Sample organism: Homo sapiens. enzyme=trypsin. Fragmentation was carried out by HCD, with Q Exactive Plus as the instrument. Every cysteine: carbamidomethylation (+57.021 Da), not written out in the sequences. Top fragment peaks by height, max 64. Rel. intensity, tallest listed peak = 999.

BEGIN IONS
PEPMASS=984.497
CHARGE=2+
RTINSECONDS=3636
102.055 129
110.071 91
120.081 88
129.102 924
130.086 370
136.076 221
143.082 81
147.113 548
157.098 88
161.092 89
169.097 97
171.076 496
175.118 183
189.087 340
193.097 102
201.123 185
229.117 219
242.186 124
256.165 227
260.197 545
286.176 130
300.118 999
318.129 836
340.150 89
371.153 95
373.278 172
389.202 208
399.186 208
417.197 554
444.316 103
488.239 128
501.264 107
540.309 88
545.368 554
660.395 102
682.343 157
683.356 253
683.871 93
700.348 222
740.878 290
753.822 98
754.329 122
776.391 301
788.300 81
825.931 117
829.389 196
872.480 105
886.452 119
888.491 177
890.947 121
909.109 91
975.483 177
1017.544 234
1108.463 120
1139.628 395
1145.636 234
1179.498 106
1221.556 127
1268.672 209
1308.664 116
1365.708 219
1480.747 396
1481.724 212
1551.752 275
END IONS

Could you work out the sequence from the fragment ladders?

The precursor, m/z 984.497 with charge state 2+, has neutral mass 1966.979 Da.

y series, reading in from the C-terminus, initial value water plus a proton (19.018):
y1 147.113: +128.095 = K
y2 260.197: +113.084 = L/I
y3 373.278: +113.081 = L/I
y4 444.316: +71.038 = A
y5 545.368: +101.052 = T
y6 660.395: +115.027 = D
y8 888.491: +228.096 = a gap (could be D + L/I, or E + V, or M + P, or N + N, in either order)
y9 1017.544: +129.053 = E
y10 1145.636: +128.092 = K
y12 1365.708: +220.072 = a gap (could be G + Y, in either order)
y13 1480.747: +115.039 = possibly D
The gap from the last y ion to the whole peptide (MH+) is 487.24, which corresponds to a gap, not read here

Starting from a proton (1.007), the b series reads from the N-terminus:
b2 189.087: +188.080 = a gap (could be G + M, or S + T, in either order)
b3 318.129: +129.042 = E
b4 417.197: +99.068 = V
b5 488.239: +71.042 = A

What the steps support is {188.080}EVA{115.039}{220.072}KE{228.096}DTALLK; they leave the rest open. Mass does not tell L from I, so L stands for either.

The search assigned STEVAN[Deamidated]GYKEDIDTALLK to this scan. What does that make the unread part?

ST weighs 188.080, for the gap of 188.080.
N[Deamidated] weighs 115.027, for the gap of 115.039.
GY weighs 220.085, for the gap of 220.072.
DI weighs 228.111, for the gap of 228.096.
Total: 1966.974 Da calculated, 1966.979 Da from the precursor.

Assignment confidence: 99%
Peak labels:
300.118  b3-H2O
129.102  y1-H2O
318.129  b3
417.197  b4
545.368  y5
147.113  y1
260.197  y2
171.076  b2-H2O
1480.747  y13
130.086  y1-NH3
189.087  b2
776.391  y14^2
740.878  y13^2
683.356  y12^2
1017.544  y9
1145.636  y10
136.076  Imm-Y
229.117  int EV
1365.708  y12
389.202  a4
399.186  b4-H2O
201.123  int EV-CO
888.491  y8
975.483  prec-H2O^2
373.278  y3
286.176  int TAL
102.055  Imm-E
488.239  b5
242.186  y2-H2O
754.329  b14-NH3^2
825.931  y15^2
444.316  y4
660.395  y6
753.822  b14-H2O^2
161.092  a2